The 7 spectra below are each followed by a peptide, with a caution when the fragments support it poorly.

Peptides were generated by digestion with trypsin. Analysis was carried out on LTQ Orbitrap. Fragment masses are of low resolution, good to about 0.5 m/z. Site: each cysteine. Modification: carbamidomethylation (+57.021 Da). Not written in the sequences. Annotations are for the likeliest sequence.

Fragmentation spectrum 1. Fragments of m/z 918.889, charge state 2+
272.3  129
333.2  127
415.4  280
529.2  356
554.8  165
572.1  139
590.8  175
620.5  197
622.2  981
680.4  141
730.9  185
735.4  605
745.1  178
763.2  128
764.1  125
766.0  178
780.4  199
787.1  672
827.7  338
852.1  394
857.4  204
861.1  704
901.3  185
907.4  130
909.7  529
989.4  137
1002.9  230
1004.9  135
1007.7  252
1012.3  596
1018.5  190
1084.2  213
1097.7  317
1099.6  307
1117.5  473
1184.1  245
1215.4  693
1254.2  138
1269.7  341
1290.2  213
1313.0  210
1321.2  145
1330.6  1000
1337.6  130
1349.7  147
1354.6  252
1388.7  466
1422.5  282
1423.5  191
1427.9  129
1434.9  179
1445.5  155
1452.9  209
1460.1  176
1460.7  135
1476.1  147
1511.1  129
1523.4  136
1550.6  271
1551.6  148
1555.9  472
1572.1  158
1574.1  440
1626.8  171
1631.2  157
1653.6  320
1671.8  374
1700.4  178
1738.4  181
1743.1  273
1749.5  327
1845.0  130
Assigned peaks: none made
Call: unidentified

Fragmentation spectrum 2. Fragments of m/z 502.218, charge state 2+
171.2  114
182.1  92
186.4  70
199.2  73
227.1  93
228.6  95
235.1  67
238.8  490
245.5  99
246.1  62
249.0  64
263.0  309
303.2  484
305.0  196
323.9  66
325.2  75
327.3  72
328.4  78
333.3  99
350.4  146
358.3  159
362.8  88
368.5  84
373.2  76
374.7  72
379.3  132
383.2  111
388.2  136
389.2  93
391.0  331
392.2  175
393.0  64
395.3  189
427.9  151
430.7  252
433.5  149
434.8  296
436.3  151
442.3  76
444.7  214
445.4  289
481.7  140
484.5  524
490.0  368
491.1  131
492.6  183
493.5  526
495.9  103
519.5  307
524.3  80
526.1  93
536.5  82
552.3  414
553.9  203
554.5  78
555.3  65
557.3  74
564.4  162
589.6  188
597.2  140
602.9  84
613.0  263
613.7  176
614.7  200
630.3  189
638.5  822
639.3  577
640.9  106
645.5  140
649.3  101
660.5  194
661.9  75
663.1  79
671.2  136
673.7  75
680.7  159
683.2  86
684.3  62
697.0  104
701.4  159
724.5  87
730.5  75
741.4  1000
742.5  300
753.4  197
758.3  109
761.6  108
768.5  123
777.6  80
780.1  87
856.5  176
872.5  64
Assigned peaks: 246.1 y2; 303.2 y3; 741.4 y6; 263.0 b2; 391.0 b3; 758.3 b6; 373.2 b3-H2O; 683.2 b5-H2O; 235.1 a2; 493.5 p-H2O 2+; 742.5 y6 iso1
Call: DM(ox)QYFGAR, probability 0.80

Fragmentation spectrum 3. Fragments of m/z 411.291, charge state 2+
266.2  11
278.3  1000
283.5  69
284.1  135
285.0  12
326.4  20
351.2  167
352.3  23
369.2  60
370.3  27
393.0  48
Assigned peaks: none made
Call: none found

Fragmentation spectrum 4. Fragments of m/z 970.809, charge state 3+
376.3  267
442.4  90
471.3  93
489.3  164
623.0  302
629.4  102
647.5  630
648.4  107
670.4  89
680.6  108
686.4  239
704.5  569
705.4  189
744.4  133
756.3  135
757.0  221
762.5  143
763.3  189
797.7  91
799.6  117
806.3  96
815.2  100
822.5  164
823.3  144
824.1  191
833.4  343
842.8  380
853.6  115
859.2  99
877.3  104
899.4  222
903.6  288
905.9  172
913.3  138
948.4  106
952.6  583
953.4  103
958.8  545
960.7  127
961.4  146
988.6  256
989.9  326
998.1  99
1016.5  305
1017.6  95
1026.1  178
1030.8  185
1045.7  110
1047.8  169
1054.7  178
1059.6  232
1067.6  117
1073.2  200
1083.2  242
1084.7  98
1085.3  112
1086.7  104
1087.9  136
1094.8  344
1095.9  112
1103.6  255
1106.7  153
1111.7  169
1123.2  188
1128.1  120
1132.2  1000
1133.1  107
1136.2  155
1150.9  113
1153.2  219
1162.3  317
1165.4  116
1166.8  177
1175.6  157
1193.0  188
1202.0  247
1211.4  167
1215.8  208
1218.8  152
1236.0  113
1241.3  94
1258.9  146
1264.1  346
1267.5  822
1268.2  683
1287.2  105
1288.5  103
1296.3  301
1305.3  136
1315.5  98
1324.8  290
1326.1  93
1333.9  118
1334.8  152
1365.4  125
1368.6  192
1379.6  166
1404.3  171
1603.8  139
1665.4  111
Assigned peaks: none made
Call: none found

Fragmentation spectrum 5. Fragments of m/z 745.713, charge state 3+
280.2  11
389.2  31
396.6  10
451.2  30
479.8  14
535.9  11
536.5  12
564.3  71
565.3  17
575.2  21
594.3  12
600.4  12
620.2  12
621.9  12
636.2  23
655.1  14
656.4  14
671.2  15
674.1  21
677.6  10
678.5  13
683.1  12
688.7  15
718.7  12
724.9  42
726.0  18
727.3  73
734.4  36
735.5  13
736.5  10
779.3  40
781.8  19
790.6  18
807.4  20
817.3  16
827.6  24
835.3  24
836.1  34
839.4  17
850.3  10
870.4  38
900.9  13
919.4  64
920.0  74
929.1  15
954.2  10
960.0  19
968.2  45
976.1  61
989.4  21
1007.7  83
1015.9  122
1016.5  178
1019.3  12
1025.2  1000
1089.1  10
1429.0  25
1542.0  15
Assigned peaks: 835.3 b17 2+; 1025.2 b20 2+; 870.4 b18-H3PO4 2+; 976.1 b20-H3PO4 2+; 1015.9 b20-H2O 2+
Call: VATTSGTGLQNGELVLQS(ph)VLPA, probability 0.40; or VATTSGT(ph)GLQNGELVLQSVLPA, probability 0.05; or VATTS(ph)GTGLQNGELVLQSVLPA, probability 0.05

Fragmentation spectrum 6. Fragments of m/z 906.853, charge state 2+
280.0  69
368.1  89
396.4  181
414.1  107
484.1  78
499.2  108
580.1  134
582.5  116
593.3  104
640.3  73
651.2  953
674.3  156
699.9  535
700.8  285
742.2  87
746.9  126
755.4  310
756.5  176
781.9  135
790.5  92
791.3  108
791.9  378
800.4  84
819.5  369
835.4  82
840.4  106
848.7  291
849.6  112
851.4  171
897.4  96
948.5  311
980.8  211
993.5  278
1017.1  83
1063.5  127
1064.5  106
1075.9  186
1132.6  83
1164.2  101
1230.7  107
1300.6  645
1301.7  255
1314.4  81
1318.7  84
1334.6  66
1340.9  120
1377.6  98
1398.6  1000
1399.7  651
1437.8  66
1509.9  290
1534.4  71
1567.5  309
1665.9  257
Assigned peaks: none made
Call: no reliable match

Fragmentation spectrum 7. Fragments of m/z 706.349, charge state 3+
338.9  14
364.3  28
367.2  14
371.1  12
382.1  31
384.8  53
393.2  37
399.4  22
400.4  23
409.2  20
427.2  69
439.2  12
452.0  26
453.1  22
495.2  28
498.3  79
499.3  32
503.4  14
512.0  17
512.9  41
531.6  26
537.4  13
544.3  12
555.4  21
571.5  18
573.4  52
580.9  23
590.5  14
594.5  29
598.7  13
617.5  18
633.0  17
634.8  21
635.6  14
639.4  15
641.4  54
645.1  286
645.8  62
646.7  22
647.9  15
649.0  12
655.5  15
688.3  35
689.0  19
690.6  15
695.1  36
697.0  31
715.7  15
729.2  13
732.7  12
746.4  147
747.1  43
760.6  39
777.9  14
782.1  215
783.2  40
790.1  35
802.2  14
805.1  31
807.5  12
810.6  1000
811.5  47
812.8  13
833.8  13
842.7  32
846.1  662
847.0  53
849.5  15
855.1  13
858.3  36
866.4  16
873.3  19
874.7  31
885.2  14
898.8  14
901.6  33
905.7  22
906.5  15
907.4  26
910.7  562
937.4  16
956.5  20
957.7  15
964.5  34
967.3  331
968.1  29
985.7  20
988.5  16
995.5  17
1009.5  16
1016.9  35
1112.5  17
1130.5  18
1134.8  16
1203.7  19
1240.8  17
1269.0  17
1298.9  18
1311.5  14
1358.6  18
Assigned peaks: 573.4 y10 2+; 746.4 y13 2+; 782.1 y14 2+; 810.6 y15 2+; 846.1 y16 2+; 910.7 y17 2+; 967.3 y18 2+; 645.1 y18 3+; 427.2 b4; 498.3 b5; 499.3 b5 iso1
Call: ALIEAGASCVHFEDQLASAK, probability 0.98
Intensity explained: 63%